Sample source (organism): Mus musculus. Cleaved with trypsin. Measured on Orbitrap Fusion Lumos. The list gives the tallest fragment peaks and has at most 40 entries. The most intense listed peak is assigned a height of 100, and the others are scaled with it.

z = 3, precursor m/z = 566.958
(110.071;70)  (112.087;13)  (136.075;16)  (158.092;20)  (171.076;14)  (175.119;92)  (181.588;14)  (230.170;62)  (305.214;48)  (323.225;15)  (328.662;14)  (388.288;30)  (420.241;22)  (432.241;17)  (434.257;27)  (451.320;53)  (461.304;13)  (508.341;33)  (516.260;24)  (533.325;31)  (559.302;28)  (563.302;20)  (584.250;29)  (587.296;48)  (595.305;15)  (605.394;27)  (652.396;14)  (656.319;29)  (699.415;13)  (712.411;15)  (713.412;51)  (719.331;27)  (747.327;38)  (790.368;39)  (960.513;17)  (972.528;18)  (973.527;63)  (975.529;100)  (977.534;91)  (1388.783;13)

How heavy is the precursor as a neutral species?
1697.852 Da, calculated as (m/z − 1.00728) × 3.

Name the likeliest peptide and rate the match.
RDLMAC[Carbamidomethyl]AQTGSGK[TMTpro], secure

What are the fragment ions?
112.087 imm R-NH3, 305.214 tag ion, 451.320 y1, 508.341 y2, 516.260 b4, 559.302 a5, 587.296 b5, 652.396 y4, 719.331 a6, 747.327 b6

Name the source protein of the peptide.
ATP-dependent RNA helicase DDX4 (Ddx4, Q61496), residues 299 to 311; the same sequence is also encoded elsewhere (other genes: 3).

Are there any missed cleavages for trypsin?
Missed cleavage count: 1; located after R1.

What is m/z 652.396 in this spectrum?
Assignment for m/z 652.396: y4, i.e. the last 4 residues (GSGK), charge 1+.